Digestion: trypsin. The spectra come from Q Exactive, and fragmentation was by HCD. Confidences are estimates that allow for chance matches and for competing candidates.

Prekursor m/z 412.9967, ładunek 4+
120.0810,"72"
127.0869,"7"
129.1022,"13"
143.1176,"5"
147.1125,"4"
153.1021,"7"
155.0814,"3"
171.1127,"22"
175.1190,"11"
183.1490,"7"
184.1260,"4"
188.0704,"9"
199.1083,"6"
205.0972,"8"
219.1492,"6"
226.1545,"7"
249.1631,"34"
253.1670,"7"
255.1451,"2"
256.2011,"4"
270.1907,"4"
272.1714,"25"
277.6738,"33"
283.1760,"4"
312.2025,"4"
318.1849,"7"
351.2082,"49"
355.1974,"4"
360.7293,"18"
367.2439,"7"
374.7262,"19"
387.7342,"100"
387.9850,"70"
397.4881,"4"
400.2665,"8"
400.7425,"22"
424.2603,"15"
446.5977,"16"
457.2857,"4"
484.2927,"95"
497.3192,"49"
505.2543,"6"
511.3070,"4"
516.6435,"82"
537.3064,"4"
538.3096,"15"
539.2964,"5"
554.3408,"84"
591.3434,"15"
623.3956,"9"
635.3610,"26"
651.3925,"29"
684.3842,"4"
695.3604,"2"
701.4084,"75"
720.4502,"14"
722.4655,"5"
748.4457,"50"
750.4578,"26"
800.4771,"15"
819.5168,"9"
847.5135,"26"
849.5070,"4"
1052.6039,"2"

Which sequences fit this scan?
TPLRPGGGIVFGPKPR - near certain

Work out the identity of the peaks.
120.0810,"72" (F immonium)
127.0869,"7" (internal PG-CO)
129.1022,"13" (?)
143.1176,"5" (?)
147.1125,"4" (?)
153.1021,"7" (?)
155.0814,"3" (internal PG)
171.1127,"22" (a2)
175.1190,"11" (y1)
183.1490,"7" (?)
184.1260,"4" (?)
188.0704,"9" (?)
199.1083,"6" (b2)
205.0972,"8" (internal FG)
219.1492,"6" (?)
226.1545,"7" (internal PK)
249.1631,"34" (y4++)
253.1670,"7" (?)
255.1451,"2" (y2-NH3)
256.2011,"4" (?)
270.1907,"4" (internal LR)
272.1714,"25" (y2)
277.6738,"33" (y5++)
283.1760,"4" (b5++)
312.2025,"4" (?)
318.1849,"7" (?)
351.2082,"49" (y6++)
355.1974,"4" (?)
360.7293,"18" (?)
367.2439,"7" (internal PLR)
374.7262,"19" (?)
387.7342,"100" (y15++++)
387.9850,"70" (y15++++ 13C)
397.4881,"4" (?)
400.2665,"8" (y3)
400.7425,"22" (y7++)
424.2603,"15" (?)
446.5977,"16" (y13+++)
457.2857,"4" (y8++)
484.2927,"95" (y14+++)
497.3192,"49" (y4)
505.2543,"6" (?)
511.3070,"4" (?)
516.6435,"82" (y15+++)
537.3064,"4" (?)
538.3096,"15" (?)
539.2964,"5" (?)
554.3408,"84" (y5)
591.3434,"15" (y12++)
623.3956,"9" (?)
635.3610,"26" (?)
651.3925,"29" (?)
684.3842,"4" (y6-NH3)
695.3604,"2" (?)
701.4084,"75" (y6)
720.4502,"14" (?)
722.4655,"5" (?)
748.4457,"50" (?)
750.4578,"26" (?)
800.4771,"15" (y7)
819.5168,"9" (?)
847.5135,"26" (?)
849.5070,"4" (?)
1052.6039,"2" (?)